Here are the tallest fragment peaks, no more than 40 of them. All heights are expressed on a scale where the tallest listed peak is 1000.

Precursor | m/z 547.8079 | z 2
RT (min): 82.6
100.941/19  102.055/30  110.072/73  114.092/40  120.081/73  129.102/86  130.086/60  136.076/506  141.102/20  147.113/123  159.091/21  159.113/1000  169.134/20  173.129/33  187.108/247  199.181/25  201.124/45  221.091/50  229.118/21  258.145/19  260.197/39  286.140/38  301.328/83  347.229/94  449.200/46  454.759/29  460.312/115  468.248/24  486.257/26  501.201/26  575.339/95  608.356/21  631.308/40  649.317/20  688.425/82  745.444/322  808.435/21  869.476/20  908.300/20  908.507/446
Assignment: SVYGLDLSIK (prob. 99%)
Modified residues: none
Chemical formula: C50H83N11O16
Precursor error: -0.6 ppm
Share of listed intensity explained: 84%
Backbone bonds with an ion: 8 of 9
Protein: Protein piccolo (Pclo, Q9QYX7)
Residues: 4225-4234
Neutral mass: 1093.601 Da
Interpreted peaks: 159.11 [a2+]; 136.08 [Y immonium]; 908.51 [y8+]; 745.44 [y7+]; 187.11 [b2+]; 147.11 [y1+]; 460.31 [y4+]; 575.34 [y5+]; 347.23 [y3+]; 129.10 [y1-H2O+]; 688.43 [y6+]; 130.09 [y1-NH3+]; 221.09 [int. YG]; 449.20 [int. YGLD]; 201.12 [int. LS]; 260.20 [y2+]; 286.14 [int. GLD]; 173.13 [int. LS-CO]; 454.76 [y8++]; 229.12 [int. LD]

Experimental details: Biological source: Mus musculus. Experimental condition: strain: C57BL/10J; extract: SDS lysate, MED FASP LysC and trypsin digest. Digestion of the proteins employed trypsin. Spectra were acquired by HCD fragmentation; the instrument was Q Exactive HF.